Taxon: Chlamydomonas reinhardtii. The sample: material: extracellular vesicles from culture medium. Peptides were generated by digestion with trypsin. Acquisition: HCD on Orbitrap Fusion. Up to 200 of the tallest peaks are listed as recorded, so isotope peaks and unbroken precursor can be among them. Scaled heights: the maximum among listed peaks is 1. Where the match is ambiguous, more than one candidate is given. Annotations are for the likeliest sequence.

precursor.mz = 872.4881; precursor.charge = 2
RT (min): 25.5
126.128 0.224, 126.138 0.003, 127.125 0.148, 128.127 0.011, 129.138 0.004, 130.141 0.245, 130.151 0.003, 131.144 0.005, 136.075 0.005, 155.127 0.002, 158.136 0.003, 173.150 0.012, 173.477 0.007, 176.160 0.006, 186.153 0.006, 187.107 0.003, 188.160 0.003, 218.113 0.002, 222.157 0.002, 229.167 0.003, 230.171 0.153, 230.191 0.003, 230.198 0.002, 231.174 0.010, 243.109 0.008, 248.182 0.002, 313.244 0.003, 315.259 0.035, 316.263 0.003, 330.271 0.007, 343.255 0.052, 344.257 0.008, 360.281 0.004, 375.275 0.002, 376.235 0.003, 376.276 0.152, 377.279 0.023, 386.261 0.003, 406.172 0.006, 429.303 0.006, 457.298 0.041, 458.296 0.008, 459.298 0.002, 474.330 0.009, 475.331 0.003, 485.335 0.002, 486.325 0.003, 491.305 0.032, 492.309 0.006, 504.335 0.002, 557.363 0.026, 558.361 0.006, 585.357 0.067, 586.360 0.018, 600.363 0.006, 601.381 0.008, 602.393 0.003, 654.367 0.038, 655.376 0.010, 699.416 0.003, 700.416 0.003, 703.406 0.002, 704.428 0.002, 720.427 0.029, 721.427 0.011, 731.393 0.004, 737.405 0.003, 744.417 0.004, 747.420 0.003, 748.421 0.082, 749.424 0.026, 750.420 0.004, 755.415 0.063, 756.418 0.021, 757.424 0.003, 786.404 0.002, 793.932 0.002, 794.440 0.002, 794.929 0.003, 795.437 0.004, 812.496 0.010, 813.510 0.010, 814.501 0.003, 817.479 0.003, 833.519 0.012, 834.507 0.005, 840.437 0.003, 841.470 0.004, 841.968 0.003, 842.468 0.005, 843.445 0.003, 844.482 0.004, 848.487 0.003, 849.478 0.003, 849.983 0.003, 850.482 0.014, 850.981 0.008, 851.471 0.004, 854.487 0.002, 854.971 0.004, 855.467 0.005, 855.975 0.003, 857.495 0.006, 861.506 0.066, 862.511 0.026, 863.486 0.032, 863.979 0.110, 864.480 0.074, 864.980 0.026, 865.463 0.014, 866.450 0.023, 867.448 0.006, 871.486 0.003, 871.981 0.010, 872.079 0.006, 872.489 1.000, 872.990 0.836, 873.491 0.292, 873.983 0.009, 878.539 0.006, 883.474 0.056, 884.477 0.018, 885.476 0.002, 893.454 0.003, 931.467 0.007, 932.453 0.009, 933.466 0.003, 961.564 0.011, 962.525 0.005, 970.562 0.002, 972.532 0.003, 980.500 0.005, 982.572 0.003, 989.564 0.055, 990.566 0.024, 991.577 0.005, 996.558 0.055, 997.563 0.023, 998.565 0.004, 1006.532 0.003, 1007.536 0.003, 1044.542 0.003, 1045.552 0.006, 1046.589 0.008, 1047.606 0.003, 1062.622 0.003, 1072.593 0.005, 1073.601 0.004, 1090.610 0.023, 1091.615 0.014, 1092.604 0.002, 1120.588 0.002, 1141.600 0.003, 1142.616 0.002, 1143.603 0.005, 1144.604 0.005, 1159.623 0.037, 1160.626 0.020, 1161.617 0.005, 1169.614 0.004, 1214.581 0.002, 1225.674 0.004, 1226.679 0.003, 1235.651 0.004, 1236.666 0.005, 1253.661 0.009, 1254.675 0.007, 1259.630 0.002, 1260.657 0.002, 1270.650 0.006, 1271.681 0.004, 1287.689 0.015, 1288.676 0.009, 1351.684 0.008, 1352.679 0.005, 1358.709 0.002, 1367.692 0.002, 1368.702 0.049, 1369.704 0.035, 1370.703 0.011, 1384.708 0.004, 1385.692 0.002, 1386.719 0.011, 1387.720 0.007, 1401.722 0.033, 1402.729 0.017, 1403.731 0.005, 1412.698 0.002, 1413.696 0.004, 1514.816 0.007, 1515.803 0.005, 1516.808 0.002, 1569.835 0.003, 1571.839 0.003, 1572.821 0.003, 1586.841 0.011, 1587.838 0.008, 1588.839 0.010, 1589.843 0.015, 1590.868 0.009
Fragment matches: {"376.276": "y1 +K(+229.16)", "491.305": "y2 +D", "654.367": "y3 +Y", "755.415": "y4 +T", "883.474": "y5 +Q", "996.558": "y6 +L", "1159.623": "y7 +Y", "1287.689": "y8 +Q", "1401.722": "y9 +N", "343.255": "b1 +(+229.16)-L", "457.298": "b2 +N", "585.357": "b3 +Q", "748.421": "b4 +Y", "861.506": "b5 +L", "989.564": "b6 +Q", "1090.610": "b7 +T", "1368.702": "b9 +YD", "737.405": "y4-H2O", "865.463": "y5-H2O", "866.450": "y5-NH3", "1270.650": "y8-NH3", "1384.708": "y9-NH3", "731.393": "b4-NH3", "844.482": "b5-NH3", "972.532": "b6-NH3", "1072.593": "b7-H2O", "1351.684": "b9-NH3", "315.259": "a1", "429.303": "a2", "557.363": "a3", "720.427": "a4", "961.564": "a6", "1062.622": "a7", "863.486": "parent-H2O(2+)", "863.979": "parent-NH3(2+)", "872.489": "parent(2+)", "243.109": "NQ internal", "406.172": "NQY internal", "136.075": "imm(Y)", "230.171": "whole tag", "126.128": "reporter", "127.125": "reporter", "128.127": "reporter", "129.138": "reporter", "130.141": "reporter", "131.144": "reporter", "231.174": "whole tag isotope", "316.263": "a1 isotope", "344.257": "b1 isotope", "377.279": "y1 isotope", "492.309": "y2 isotope", "586.360": "b3 isotope", "655.376": "y3 isotope", "721.427": "a4 isotope", "749.424": "b4 isotope", "750.420": "b4 2nd isotope", "756.418": "y4 isotope", "757.424": "y4 2nd isotope", "862.511": "b5 isotope", "864.480": "parent-NH3(2+) isotope", "864.980": "parent-NH3(2+) 2nd isotope", "867.448": "y5-NH3 isotope", "872.990": "parent(2+) isotope", "873.491": "parent(2+) 2nd isotope", "884.477": "y5 isotope", "885.476": "y5 2nd isotope", "990.566": "b6 isotope", "991.577": "b6 2nd isotope", "997.563": "y6 isotope", "998.565": "y6 2nd isotope", "1073.601": "b7-H2O isotope", "1091.615": "b7 isotope", "1160.626": "y7 isotope", "1352.679": "b9-NH3 isotope", "1369.704": "b9 isotope", "1370.703": "b9 2nd isotope", "1402.729": "y9 isotope", "1403.731": "y9 2nd isotope"}
Rank 1: (+229.16)-LNQYLQTYDK(+229.16) - 99%
Modified residues: a TMT 6/10/11-plex tag on the N-terminus and a TMT 6/10/11-plex tag on K10
Mass error: +0.4 ppm
Intensity explained: 89%
Backbone bonds with an ion: 9 of 9
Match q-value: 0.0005
Protein match: 60S acidic ribosomal protein P0 (CHLRE_12g520500v5, A8J5Z0)
Protein positions: 18-27
Organism: Chlamydomonas reinhardtii
Order not fixed by the main ion series: none